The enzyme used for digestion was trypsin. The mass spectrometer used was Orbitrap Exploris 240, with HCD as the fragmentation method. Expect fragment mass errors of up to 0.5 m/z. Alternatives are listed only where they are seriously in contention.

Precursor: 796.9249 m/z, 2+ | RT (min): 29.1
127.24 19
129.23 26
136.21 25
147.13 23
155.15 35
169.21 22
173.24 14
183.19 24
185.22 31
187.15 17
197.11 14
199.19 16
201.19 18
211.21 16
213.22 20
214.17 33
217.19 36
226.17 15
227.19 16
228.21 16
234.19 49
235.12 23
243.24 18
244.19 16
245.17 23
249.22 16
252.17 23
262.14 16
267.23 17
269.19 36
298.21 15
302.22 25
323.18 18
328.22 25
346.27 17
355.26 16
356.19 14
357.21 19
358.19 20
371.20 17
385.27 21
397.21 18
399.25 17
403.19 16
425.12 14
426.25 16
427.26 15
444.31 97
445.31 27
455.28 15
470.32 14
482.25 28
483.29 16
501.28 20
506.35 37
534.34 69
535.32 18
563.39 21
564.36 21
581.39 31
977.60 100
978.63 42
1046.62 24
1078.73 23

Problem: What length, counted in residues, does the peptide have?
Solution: 15 amino acid residues.

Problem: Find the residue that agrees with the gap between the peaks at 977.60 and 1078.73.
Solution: Between the peaks lies a gap of 101.13, matching threonine (T), for which the residue mass is 101.05.

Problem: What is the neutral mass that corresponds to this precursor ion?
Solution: The calculation (m/z − 1.00728) × 2 returns 1591.835 Da.

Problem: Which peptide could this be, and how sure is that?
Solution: VNGPFTPDLAHPISK
Posterior probability: 99%

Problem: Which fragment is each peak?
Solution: y1-18 = 129.23 | y1 = 147.13 | b2-17 = 197.11 | b2 = 214.17 | y2-17 = 217.19 | y2 = 234.19 | a3 = 243.24 | y4 = 444.31 | y4 iso1 = 445.31 | y5-18 = 563.39 | y5 = 581.39 | y9 = 977.60 | y9 iso1 = 978.63 | y10 = 1078.73

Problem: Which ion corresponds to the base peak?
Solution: That peak, m/z 977.60, is y9: the last 9 residues (PDLAHPISK), charge 1+.

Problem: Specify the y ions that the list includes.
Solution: y1, y2, y4, y5, y9 and y10.

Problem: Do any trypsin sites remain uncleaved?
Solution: Count: 0.